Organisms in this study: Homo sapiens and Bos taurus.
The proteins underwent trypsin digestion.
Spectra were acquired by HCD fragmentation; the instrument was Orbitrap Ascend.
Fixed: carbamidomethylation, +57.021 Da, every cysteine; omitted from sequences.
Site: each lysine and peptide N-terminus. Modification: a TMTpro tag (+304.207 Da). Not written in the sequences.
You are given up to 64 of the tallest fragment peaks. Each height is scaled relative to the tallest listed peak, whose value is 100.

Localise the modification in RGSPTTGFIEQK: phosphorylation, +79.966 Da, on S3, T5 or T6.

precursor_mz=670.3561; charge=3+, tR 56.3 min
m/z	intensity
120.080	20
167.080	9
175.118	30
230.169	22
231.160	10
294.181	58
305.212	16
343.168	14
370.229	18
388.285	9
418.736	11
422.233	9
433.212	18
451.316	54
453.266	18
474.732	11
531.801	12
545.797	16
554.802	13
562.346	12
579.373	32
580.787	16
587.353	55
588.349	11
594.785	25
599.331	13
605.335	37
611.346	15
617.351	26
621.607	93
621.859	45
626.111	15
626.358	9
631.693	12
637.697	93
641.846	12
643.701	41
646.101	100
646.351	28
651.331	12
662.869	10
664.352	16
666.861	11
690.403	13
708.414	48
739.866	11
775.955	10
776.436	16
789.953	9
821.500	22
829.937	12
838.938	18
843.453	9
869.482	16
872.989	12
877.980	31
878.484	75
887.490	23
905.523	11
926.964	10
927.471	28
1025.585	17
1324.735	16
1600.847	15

Checked against b3^2 at 343.168, y9^2 at 662.869 and y9 at 1324.735: S3 fits, no fit for T5. b3^2 at 343.168, y9^2 at 662.869 and y9 at 1324.735 can be explained by S3 but not by T6. Assigned site S3: RGS(ph)PTTGFIEQK.

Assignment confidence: very high, 99%
Fragment assignments:
- 451.316: y1
- 579.373: y2
- 708.414: y3
- 821.500: y4
- 1025.585: y6
- 1324.735: y9
- 662.869: y9^2
- 231.160: b1^2
- 343.168: b3^2
- 594.785: b8^2
- 651.331: b9^2
- 562.346: y2-NH3
- 690.403: y3-H2O
- 605.335: y8-H2O^2
- 587.353: b3-H3PO4
- 294.181: b3-H3PO4^2
- 433.212: b5-H2O^2
- 545.797: b8-H3PO4^2
- 666.861: b10-H3PO4^2
- 637.697: precursor-H3PO4^3
- 664.352: precursor-H2O^3
- 120.080: imm(F)
- 305.212: whole tag